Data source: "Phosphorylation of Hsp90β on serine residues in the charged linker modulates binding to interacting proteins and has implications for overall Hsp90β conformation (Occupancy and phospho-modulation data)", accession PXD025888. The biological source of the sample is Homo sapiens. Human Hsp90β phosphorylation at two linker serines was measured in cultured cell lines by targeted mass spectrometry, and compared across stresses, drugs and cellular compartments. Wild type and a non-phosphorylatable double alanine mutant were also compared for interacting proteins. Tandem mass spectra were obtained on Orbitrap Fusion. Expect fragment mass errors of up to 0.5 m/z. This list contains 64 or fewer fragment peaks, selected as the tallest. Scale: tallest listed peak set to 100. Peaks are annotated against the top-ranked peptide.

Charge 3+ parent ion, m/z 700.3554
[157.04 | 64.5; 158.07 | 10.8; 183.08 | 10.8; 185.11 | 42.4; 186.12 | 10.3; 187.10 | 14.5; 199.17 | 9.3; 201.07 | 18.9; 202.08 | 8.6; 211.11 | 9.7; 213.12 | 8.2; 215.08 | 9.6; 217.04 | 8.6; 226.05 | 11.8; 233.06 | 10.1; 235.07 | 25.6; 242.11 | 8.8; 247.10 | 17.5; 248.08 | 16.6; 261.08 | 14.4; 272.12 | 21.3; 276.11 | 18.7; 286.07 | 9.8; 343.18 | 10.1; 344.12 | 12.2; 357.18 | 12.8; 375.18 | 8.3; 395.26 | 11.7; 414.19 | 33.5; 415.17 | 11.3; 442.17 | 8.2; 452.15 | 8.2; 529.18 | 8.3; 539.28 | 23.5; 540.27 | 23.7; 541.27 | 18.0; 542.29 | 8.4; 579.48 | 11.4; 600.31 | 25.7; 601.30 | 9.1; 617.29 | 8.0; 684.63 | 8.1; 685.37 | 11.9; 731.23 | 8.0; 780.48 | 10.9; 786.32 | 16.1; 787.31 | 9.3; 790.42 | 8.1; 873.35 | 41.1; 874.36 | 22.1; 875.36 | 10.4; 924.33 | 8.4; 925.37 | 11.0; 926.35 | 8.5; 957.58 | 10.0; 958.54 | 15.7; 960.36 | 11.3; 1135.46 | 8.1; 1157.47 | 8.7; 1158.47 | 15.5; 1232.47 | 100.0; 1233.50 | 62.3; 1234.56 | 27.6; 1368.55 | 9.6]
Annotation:
| m/z | ion |
|---|---|
| 272.12 | y2 +SR[Label:13C(6)15N(4)] |
| 343.18 | y3 +A |
| 414.19 | y4 +A |
| 529.18 | y5 +D |
| 600.31 | y6 +A |
| 786.32 | y8 +GE |
| 873.35 | y9 +S |
| 1135.46 | y11 +YV |
| 1232.47 | y12 +P |
| 617.29 | y12++ |
| 1368.55 | y13 +K[Label:13C(6)15N(2)] |
| 242.11 | b3 +AIG |
| 357.18 | b4 +D |
| 731.23 | b7 +VFQ |
| 157.04 | a2 |
| 185.11 | y1 or b2 |
| 415.17 | y4 isotope |
| 601.30 | y6 isotope |
| 787.31 | y8 isotope |
| 874.36 | y9 isotope |
| 1233.50 | y12 isotope |
Match: AIGDVFQK[Label:13C(6)15N(2)]PYVSGEADAASR[Label:13C(6)15N(4)]
Confidence in the match: 99%
Modified residues: a heavy SILAC label on K8 and a heavy SILAC label on R20; Precursor mass error: -0.3 ppm; Cleavages seen: 12 of 19; Source protein: Protein phosphatase 1F (PPM1F, P49593); Position in protein: 327-346